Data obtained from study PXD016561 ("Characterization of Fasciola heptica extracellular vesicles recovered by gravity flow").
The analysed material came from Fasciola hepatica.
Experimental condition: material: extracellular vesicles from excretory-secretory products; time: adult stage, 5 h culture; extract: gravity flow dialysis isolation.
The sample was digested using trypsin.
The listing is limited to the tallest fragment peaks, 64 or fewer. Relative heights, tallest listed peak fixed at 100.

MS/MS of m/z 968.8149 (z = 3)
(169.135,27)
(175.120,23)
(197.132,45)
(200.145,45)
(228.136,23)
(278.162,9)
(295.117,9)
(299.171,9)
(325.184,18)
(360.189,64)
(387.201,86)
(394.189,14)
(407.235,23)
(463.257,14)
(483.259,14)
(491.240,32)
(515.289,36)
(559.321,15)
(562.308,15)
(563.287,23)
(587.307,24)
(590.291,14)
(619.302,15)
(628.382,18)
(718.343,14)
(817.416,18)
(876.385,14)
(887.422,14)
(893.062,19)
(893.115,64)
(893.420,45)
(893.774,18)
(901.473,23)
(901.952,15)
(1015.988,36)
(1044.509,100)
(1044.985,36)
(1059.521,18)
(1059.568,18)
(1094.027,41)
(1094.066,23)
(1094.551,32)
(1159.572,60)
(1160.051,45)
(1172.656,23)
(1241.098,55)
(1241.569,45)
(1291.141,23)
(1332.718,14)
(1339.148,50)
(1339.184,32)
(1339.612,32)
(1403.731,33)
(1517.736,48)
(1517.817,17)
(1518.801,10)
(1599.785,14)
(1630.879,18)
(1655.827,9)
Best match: NLPVYMVGNDGNINAC[Carbamidomethyl]LTC[Carbamidomethyl]GLIKPDR (99%)
Mods: carbamidomethylation on C16 and carbamidomethylation on C19
Calculated monoisotopic mass: 2903.4092 Da
Mass error: +4.7 ppm
Bond coverage: 17 of 25
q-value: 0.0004
Protein's organism: Fasciola hepatica
Observed mass: 2903.423 Da
Ion assignments: 1044.509 [y19²⁺], 387.201 [y3], 1159.572 [y21²⁺], 1241.098 [y22²⁺], 1339.148 [y24²⁺], 1517.736 [y13], 197.132 [internal PV], 1094.027 [y20²⁺], 1015.988 [y18²⁺], 515.289 [y4], 1403.731 [y12], 169.135 [internal PV-CO], 228.136 [b2], 175.120 [y1], 407.235 [b4-NH3], 901.473 [y16²⁺], 1172.656 [y10], 1630.879 [y14], 325.184 [b3], 628.382 [y5], 817.416 [b7], 1059.568 [y9], 299.171 [internal INA]